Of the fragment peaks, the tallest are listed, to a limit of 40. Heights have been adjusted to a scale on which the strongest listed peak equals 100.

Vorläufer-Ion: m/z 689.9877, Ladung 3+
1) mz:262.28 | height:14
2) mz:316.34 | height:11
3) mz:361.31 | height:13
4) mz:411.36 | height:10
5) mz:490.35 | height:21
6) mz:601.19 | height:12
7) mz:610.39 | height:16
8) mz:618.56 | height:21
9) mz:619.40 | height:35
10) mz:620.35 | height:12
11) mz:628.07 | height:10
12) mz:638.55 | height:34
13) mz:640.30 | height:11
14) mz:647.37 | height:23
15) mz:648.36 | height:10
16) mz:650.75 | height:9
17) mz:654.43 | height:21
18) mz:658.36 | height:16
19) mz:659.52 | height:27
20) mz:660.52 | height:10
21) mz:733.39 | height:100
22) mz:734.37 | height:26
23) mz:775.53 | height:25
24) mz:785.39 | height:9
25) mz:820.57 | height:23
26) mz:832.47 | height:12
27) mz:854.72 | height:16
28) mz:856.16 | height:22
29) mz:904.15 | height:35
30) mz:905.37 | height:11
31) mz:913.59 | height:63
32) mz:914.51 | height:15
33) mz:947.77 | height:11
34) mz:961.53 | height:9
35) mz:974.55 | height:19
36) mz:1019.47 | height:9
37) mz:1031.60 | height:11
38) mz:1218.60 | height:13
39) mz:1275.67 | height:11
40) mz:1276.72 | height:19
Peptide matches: {"ELDAANHQLDEVGE[+57.0215]EVSR": 0.40, "ELDAANH[+57.0215]QLDEVGEEVSR": 0.10, "ELDAANHQLDE[+57.0215]VGEEVSR": 0.10}
The peaks do not settle the modification site.
Measured neutral mass: 2066.941 Da
Identified fragments under the best match:
y6 733.39
y16++ 913.59
b16++ 904.15
y11++ or b12-H2O++ 659.52
y6 13C 734.37
y14++ 820.57
y17+++ 647.37
y15++ 856.16
y4 490.35
b9-H2O 974.55
b15++ 854.72
y5-H2O 658.36
y2 262.28
b11-H2O 1218.60
y3 361.31
y7 832.47
b17++ 947.77
b4-H2O 411.36
y8 961.53

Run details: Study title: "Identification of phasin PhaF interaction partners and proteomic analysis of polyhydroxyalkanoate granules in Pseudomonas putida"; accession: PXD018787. The sample was sourced from Pseudomonas putida KT2440. Sample conditions: strain: KT2440; material: PHA granules; medium: M63 nitrogen-limited minimal medium with 15 mM sodium octanoate; time: 24 hours; extract: sucrose gradient granule isolation. Proteolytic enzyme: trypsin. Recorded with CID fragmentation (instrument: LTQ Orbitrap Velos). Fragment masses are of low resolution, good to about 0.5 m/z.